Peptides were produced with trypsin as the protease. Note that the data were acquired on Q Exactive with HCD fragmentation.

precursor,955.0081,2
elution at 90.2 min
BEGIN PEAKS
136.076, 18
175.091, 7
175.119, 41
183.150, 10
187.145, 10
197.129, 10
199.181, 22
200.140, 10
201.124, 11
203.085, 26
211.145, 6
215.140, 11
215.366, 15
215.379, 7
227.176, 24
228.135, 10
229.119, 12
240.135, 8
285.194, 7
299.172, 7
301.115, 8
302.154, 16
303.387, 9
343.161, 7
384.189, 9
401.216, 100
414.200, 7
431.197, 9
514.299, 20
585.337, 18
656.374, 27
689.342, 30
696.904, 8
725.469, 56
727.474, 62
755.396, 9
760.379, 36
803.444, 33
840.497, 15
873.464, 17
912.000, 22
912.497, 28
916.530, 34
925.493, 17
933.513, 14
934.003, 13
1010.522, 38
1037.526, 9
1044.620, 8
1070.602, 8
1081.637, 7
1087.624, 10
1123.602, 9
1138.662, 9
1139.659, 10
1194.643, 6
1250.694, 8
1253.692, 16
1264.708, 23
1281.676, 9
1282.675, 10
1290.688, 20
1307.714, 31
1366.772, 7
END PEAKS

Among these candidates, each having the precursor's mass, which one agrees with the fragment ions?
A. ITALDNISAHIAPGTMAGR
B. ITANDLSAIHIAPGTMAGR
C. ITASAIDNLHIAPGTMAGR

Final answer: B, ITANDLSAIHIAPGTMAGR. A count of matched b and y ions gives 7 for A, 10 for B and 7 for C.

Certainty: high, 99%
Peak annotations: 175.119 y1, 187.145 a2, 197.129 b2-H2O, 215.140 b2, 689.342 y7, 755.396 y15++, 760.379 y8, 873.464 y9, 1010.522 y10, 1123.602 y11, 1194.643 y12, 1281.676 y13, 1282.675 y13 13C